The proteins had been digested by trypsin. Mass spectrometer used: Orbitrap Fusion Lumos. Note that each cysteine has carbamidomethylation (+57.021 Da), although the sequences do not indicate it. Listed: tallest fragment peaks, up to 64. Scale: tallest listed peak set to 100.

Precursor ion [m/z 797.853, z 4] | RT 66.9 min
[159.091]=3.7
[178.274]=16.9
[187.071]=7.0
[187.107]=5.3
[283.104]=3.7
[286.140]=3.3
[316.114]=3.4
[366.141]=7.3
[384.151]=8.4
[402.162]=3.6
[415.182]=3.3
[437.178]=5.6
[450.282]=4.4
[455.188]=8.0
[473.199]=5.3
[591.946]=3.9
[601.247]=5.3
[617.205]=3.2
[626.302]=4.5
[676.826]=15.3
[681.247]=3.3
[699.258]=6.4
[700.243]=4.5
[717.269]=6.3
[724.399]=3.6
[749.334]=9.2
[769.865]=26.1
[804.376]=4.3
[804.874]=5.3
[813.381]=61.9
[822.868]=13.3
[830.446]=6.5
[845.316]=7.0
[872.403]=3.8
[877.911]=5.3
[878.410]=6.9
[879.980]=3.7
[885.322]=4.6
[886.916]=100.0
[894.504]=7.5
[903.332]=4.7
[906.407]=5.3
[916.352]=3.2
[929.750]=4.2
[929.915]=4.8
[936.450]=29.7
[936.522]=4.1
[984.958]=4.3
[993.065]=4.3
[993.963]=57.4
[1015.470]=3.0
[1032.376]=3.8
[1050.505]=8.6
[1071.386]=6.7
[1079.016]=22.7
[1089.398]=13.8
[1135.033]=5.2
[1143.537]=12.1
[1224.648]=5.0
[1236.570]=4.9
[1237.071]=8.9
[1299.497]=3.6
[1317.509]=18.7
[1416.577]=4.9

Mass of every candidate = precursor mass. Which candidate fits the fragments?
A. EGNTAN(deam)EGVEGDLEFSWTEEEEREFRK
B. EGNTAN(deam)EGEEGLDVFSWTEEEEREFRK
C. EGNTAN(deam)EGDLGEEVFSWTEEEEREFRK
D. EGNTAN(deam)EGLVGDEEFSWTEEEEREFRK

Choose B, EGNTAN(deam)EGEEGLDVFSWTEEEEREFRK.

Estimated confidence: 0.95
Fragment assignments: 159.09 [imm(W)] | 187.07 [b2] | 283.10 [b3-H2O] | 286.14 [GLD internal] | 316.11 [AN(deam)E internal] | 384.15 [b4-H2O] | 402.16 [b4] | 415.18 [EGLD internal] | 450.28 [y3] | 455.19 [b5-H2O] | 473.20 [b5] | 626.30 [y9++] | 676.83 [y10++] | 699.26 [b7-H2O] | 700.24 [b7-NH3] | 717.27 [b7] | 769.87 [y11++] | 804.38 [y12-H2O++] | 804.87 [y12-NH3++] | 813.38 [y12++] | 877.91 [y13-H2O++] | 878.41 [y13-NH3++] | 885.32 [b9-H2O] | 886.92 [y13++] | 903.33 [b9] | 929.75 [y23+++] | 936.45 [y14++] | 984.96 [y15-H2O++] | 993.96 [y15++] | 1032.38 [b10] | 1050.51 [y16++] | 1071.39 [b11-H2O] | 1079.02 [y17++] | 1089.40 [b11] | 1135.03 [y18-NH3++] | 1143.54 [y18++] | 1236.57 [y20++] | 1237.07 [y20++ isotope] | 1299.50 [b13-H2O] | 1317.51 [b13] | 1416.58 [b14]